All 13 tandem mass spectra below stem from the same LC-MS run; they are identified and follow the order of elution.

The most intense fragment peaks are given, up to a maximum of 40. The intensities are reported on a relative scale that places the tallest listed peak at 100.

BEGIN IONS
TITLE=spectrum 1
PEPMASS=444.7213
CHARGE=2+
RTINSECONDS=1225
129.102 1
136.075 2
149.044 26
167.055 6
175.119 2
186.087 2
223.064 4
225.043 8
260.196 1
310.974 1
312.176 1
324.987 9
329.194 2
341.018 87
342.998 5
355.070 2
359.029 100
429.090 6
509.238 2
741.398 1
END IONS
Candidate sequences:
1. M[Oxidation]GQQVGPR, probability 90%
Fragment assignments: y1 175.12 | y3 329.19 | y7 741.40

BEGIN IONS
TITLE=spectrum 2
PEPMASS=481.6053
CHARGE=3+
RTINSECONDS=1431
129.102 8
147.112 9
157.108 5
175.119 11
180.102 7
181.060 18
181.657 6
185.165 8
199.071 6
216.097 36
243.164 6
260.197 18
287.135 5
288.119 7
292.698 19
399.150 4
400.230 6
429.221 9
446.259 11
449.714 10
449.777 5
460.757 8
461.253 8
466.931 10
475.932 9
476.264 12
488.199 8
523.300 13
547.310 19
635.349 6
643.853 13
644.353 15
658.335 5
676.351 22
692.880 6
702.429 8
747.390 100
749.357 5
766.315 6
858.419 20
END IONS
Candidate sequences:
1. RPPRPSQTPPPGR, probability 90%
Fragment assignments: y1 175.12 | y5 523.30 | y12 2+ 643.85 | b8 2+ 460.76 | y1-H2O 157.11 | y12-NH3 2+ 635.35 | prec-NH3 3+ 475.93 | prec-NH3 3+ isotope 476.26 | y12 2+ isotope 644.35

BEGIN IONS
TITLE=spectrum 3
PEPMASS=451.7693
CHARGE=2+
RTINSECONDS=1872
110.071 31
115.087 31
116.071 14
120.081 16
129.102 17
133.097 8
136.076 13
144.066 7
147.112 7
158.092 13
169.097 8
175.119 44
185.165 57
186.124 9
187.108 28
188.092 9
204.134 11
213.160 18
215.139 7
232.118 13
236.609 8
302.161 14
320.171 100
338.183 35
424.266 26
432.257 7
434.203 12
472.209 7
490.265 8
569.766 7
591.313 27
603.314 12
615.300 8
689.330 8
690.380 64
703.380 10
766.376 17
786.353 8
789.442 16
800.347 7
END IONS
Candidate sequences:
1. LVVTNGTAK, probability 99%
Fragment assignments: y1 147.11 | y5 490.27 | y6 591.31 | y7 690.38 | y8 789.44 | b2 213.16 | y1-H2O 129.10 | a2 185.17

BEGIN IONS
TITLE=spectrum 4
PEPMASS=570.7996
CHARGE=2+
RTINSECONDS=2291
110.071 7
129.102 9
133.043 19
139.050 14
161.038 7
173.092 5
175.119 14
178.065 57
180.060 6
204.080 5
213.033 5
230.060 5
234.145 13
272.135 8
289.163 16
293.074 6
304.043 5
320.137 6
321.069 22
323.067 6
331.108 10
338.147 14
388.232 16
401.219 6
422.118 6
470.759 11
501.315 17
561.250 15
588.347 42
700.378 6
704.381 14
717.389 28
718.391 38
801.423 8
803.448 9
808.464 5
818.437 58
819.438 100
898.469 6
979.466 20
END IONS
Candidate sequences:
1. EAHVVELESK, probability 90%
Fragment assignments: y2 234.15 | y6 704.38 | y7 803.45 | y8 2+ 470.76 | b3 338.15 | y1-H2O 129.10 | b3-H2O 320.14 | a2 173.09 | imm(H) 110.07
Apparently also in the isolation window: C[Carbamidomethyl]C[Carbamidomethyl]TESLVNR, 2+, precursor 569.75. Ions: y1 175.12 | y2 289.16 | b2 321.07 | y3 388.23 | b3 422.12 | y4 501.32 | y5 588.35 | y6 717.39 | y7 818.44

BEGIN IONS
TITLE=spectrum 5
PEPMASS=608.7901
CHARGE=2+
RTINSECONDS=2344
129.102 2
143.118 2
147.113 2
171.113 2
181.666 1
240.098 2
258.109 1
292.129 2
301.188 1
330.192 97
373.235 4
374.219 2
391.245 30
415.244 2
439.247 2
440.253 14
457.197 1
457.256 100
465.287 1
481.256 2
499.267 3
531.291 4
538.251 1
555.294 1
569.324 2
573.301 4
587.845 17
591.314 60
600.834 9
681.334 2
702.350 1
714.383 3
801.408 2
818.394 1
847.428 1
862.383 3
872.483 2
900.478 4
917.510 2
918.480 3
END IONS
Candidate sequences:
1. [Acetyl]-VAADHASNYAR, probability 90%
Fragment assignments: y6 681.33 | y7 818.39 | y10 2+ 538.25

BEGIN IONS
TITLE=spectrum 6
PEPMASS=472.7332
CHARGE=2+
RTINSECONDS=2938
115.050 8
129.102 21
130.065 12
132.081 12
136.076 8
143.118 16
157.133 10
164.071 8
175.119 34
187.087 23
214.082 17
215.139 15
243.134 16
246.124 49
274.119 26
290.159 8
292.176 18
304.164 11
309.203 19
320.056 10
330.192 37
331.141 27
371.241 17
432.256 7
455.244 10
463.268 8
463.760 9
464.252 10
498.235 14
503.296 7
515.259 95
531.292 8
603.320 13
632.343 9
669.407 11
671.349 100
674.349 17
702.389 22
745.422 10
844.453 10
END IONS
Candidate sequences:
1. SWGVPQDR, probability 90%
Fragment assignments: y1 175.12 | y4 515.26 | y6 671.35 | b2 274.12 | b3 331.14 | y4-NH3 498.24 | a2 246.12
Apparently also in the isolation window: AELEALGSR, 2+, precursor 473.25. Ions: y4 432.26 | y5 503.30 | y6 632.34 | y7 745.42

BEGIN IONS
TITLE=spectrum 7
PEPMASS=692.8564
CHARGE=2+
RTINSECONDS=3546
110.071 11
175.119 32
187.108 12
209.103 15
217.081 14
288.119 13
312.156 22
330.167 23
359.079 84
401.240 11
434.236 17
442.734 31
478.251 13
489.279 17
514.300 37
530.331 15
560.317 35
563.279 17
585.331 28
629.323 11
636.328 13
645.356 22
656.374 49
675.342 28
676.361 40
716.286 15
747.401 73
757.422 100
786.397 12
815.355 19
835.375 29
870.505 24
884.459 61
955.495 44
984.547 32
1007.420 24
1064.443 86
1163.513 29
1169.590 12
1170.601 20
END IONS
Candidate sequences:
1. VDGENLTAAPIER, probability 99%
Fragment assignments: y1 175.12 | y4 514.30 | y5 585.33 | y6 656.37 | y7 757.42 | y8 870.51 | y9 984.55 | y11 1170.60 | a2 187.11
Apparently also in the isolation window: TDAAADGGGVVVGGDC[Carbamidomethyl]DASNLR, 3+, precursor 692.98. Ions: b2 217.08 | b3 288.12 | y4 489.28 | y5 560.32 | y6 675.34 | b9 716.29 | b10 815.36 | y7 835.38 | y9 1007.42 | y10 1064.44 | y11 1163.51

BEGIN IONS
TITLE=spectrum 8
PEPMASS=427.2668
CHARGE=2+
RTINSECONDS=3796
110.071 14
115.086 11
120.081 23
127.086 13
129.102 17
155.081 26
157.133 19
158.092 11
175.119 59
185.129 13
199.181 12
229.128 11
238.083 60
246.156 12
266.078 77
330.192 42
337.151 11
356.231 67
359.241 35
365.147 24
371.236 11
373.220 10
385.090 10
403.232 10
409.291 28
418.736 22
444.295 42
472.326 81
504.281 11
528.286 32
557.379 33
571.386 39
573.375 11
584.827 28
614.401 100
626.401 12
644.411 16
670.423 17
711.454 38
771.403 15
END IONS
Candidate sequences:
1. AAPGLGLVR, probability 99%
Fragment assignments: y1 175.12 | y4 444.30 | y5 557.38 | y6 614.40 | y7 711.45 | y7 2+ 356.23 | y1-NH3 158.09 | a2 115.09

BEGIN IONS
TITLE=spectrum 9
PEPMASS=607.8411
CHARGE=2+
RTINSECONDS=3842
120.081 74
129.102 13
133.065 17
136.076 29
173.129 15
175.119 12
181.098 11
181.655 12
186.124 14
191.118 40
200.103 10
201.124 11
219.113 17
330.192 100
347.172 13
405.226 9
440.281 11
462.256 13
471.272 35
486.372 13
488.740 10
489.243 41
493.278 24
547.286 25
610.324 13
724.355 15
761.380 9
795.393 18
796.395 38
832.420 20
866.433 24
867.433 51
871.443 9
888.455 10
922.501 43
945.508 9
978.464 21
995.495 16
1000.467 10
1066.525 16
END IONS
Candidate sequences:
1. VAVLAVDPSSTR, probability 90%
Fragment assignments: y1 175.12 | y5 547.29 | y7 761.38 | y8 832.42 | y9 945.51
Apparently also in the isolation window: FAQAADFSVEK, 2+, precursor 606.80. Ions: b2 219.11 | b3 347.17 | y4 462.26 | y6 724.36 | y7 795.39 | y8 866.43

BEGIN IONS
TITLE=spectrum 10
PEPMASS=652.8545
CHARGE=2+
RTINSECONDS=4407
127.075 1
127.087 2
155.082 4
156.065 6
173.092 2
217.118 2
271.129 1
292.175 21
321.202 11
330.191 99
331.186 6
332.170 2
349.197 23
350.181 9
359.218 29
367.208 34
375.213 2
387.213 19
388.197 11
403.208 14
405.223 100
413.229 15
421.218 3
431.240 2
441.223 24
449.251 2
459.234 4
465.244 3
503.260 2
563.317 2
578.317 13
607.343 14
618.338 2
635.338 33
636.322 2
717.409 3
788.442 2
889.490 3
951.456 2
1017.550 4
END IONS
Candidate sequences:
1. TSVGATAVMVAAAR, probability 90%
Fragment assignments: y6 618.34 | y7 717.41 | y8 788.44 | y9 889.49 | y11 1017.55

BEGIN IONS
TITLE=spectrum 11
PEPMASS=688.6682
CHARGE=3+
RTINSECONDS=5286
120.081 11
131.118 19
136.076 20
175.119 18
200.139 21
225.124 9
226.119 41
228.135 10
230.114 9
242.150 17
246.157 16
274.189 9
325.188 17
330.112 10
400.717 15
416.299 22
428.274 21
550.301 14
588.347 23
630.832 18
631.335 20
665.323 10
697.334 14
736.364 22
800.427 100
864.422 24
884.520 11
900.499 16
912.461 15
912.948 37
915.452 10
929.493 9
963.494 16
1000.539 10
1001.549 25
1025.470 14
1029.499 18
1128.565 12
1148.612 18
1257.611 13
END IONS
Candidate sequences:
1. TQVEEVTNEAVQADFEVR, probability 90%
Fragment assignments: y1 175.12 | y2 274.19 | y4 550.30 | y5 665.32 | y6 736.36 | y7 864.42 | y8 963.49 | b2 230.11 | imm(F) 120.08
Apparently also in the isolation window: LQPQVGWEVNDPDGDLRK, 3+, precursor 689.35. Ions: b2 242.15 | y3 416.30 | y5 588.35 | y7 800.43 | y8 915.45 | y9 1029.50 | y10 1128.57 | y11 1257.61

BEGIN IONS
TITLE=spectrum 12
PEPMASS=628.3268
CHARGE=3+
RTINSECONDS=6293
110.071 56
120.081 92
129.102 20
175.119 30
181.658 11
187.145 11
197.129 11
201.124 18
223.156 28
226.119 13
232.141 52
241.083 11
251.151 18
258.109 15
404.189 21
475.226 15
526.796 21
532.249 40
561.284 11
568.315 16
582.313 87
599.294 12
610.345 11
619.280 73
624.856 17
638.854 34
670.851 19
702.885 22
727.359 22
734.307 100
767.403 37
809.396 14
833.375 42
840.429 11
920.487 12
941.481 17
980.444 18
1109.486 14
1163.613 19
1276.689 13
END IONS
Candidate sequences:
1. AENQTLATITLQNYFR, probability 85%
Fragment assignments: y1 175.12 | y4 599.29 | y5 727.36 | y6 840.43 | y7 941.48 | imm(F) 120.08

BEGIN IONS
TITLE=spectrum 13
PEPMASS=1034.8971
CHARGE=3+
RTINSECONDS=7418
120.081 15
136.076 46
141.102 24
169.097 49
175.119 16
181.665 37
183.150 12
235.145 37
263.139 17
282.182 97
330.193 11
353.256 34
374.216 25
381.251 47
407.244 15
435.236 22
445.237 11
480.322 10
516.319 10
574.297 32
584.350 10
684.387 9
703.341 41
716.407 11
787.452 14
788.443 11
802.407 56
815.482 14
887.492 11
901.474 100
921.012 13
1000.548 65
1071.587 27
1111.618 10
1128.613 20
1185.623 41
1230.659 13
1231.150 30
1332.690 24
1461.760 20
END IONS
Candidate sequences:
1. VYPALVPLSHPLAAVNGAFNAVVVEAEAAGR, probability 90%
Fragment assignments: y1 175.12 | y4 374.22 | y6 574.30 | y7 703.34 | y8 802.41 | y9 901.47 | y10 1000.55 | y11 1071.59 | y12 1185.62 | y13 1332.69 | y25 2+ 1230.66 | b2 263.14 | a2 235.15 | int. PA-CO 141.10 | int. PA 169.10 | int. PAL 282.18 | int. PALV 381.25 | int. PLSH 435.24 | imm(F) 120.08 | imm(Y) 136.08 | y25 2+ isotope 1231.15

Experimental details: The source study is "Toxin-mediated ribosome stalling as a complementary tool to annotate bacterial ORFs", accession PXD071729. Organism: Mycobacterium tuberculosis H37Rv. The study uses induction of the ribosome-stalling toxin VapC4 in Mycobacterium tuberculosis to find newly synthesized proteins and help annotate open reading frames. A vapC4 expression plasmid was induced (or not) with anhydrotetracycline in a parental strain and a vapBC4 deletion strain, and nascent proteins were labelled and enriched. The protein sample was treated with trypsin for digestion. Data acquired on Orbitrap Eclipse.